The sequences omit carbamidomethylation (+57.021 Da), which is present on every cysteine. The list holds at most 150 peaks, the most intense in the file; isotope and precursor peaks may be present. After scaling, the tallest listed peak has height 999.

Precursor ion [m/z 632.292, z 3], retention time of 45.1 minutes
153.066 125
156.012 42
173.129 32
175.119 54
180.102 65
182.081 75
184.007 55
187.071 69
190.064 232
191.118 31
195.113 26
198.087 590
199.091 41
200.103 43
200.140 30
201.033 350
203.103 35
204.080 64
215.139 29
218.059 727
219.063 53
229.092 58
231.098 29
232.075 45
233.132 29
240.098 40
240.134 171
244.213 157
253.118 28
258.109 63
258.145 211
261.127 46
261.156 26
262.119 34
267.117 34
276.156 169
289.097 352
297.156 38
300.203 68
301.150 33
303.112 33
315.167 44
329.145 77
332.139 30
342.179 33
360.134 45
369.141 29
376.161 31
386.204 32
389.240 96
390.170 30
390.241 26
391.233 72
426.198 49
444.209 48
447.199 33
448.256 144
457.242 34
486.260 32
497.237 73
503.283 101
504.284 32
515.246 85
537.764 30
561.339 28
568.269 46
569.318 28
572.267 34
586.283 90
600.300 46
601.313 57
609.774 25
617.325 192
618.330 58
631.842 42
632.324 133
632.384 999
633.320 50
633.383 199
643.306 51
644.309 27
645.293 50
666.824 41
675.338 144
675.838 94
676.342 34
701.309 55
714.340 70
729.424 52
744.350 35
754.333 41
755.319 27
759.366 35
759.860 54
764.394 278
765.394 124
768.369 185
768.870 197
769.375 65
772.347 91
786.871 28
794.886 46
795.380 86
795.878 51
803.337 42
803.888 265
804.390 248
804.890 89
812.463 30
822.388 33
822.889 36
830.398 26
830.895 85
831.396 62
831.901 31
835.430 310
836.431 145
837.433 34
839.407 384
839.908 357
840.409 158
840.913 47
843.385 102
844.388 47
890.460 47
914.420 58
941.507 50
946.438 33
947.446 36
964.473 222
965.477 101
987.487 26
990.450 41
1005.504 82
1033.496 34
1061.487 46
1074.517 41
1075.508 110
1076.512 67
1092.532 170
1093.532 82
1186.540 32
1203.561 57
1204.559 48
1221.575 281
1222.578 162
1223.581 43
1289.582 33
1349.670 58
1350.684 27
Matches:
#1 GCAAGEKEQEAFNNLEK - very strong, 99%
Modifications: only the fixed ones
Molecular formula: C78H123N23O30S
Calculated monoisotopic mass: 1893.8527 Da
Bonds covered: 13 of 16
Protein: Proteasome subunit alpha type (EHI_153190, C4LSB1)
Species: Entamoeba histolytica
Annotation: 187.071 int(GE) | 190.064 a2 | 200.103 int(AAG) | 204.080 int(CA-CO) | 218.059 b2 | 219.063 b2+i | 229.092 int(NN) | 232.075 int(CA) | 240.098 int(EQ-H2O) | 258.109 int(EQ) | 258.145 y2-H2O | 262.119 int(FN) | 276.156 y2 | 289.097 b3 | 297.156 int(GEK-H2O) | 303.112 int(CAA) | 315.167 int(GEK) | 329.145 int(QEA) | 332.139 a4 | 342.179 int(NNL) | 360.134 b4 | 376.161 int(FNN) | 386.204 int(KEQ) | 389.240 y3 | 390.241 y3+i | 444.209 int(GEKE) | 447.199 int(AFNN) | 486.260 y4-NH3 | 503.283 y4 | 504.284 y4+i | 515.246 int(EKEQ) | 537.764 y9-H2O^2 | 600.300 y5-NH3 | 617.325 y5 | 618.330 y5+i | 666.824 y11-NH3^2 | 675.338 y11^2 | 675.838 y11^2+i | 676.342 y11^2+2i | 759.366 y13-H2O^2 | 759.860 y13-NH3^2 | 764.394 y6 | 765.394 y6+i | 768.369 y13^2 | 768.870 y13^2+i | 769.375 y13^2+2i | 794.886 y14-H2O^2 | 795.380 y14-NH3^2 | 795.878 y14-NH3^2+i | 803.337 b8 | 803.888 y14^2 | 804.390 y14^2+i | 804.890 y14^2+2i | 830.398 y15-H2O^2 | 830.895 y15-NH3^2 | 831.396 y15-NH3^2+i | 831.901 y15-NH3^2+2i | 835.430 y7 | 836.431 y7+i | 837.433 y7+2i | 839.407 y15^2 | 839.908 y15^2+i | 840.409 y15^2+2i | 840.913 y15^2+3i | 947.446 y8-NH3 | 964.473 y8 | 965.477 y8+i | 1074.517 y9-H2O | 1075.508 y9-NH3 | 1076.512 y9-NH3+i | 1092.532 y9 | 1093.532 y9+i | 1203.561 y10-H2O | 1204.559 y10-H2O+i | 1221.575 y10 | 1222.578 y10+i | 1223.581 y10+2i | 1349.670 y11 | 1350.684 y11+i

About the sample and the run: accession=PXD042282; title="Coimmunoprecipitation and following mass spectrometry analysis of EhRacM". The sample was taken from Entamoeba histolytica HM-1:IMSS. Recorded for this sample: strain: HM-1:IMSS; material: trophozoites; genotype: HA-EhRacM overexpression; treatment: DSP crosslinking; medium: BIS medium; extract: anti-HA co-immunoprecipitation eluate. The proteins underwent trypsin digestion. The mass spectrometer was Orbitrap Fusion Lumos.